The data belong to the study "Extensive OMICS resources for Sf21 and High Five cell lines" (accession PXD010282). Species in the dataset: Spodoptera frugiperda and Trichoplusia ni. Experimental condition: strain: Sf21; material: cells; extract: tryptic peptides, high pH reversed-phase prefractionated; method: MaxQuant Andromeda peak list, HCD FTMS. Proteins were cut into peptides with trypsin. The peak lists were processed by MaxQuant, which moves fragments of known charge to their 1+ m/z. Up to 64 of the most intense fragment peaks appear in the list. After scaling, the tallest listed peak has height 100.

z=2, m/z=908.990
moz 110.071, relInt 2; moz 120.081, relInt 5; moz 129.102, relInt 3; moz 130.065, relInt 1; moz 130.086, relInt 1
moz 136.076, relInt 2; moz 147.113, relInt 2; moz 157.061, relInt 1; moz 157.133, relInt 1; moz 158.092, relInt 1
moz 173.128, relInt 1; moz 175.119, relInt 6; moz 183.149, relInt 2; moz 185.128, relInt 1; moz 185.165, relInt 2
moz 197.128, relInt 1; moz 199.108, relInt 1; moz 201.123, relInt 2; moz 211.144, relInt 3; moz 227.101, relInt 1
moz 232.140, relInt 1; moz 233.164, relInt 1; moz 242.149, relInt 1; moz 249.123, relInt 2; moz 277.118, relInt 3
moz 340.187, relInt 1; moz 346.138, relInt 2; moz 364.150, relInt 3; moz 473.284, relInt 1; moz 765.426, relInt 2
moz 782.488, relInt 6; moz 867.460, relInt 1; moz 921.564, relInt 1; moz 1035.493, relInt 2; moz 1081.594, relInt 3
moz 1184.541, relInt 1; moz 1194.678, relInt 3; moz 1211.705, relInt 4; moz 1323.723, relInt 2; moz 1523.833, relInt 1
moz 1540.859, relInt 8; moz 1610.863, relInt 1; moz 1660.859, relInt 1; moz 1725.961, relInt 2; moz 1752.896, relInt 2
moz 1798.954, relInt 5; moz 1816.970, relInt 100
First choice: FESLELC[Carbamidomethyl]RPVLLQGR
Est. probability: 99%
Formula: C80H133N23O23S
Theoretical neutral mass: 1815.9665 Da
Intensity explained: 77%
Bond coverage: 7 of 14
Observed mass: 1815.965 Da
Residues the ladder does not order: F1-E2, L4-E5, L6-R8, P9-L11, L12-Q13
Ions assigned: Imm-F (120.081) | y1-NH3 (158.092) | y1 (175.119) | y2 (232.140) | a2 (249.123) | b2 (277.118) | b3-H2O (346.138) | b3 (364.150) | y4 (473.284) | y7 (782.488) | y8-NH3 (921.564) | b8 (1035.493) | y9-NH3 (1081.594) | y10-NH3 (1194.678) | y10 (1211.705) | y11-NH3 (1323.723) | y13-NH3 (1523.833) | y13 (1540.859) | parent (1816.970)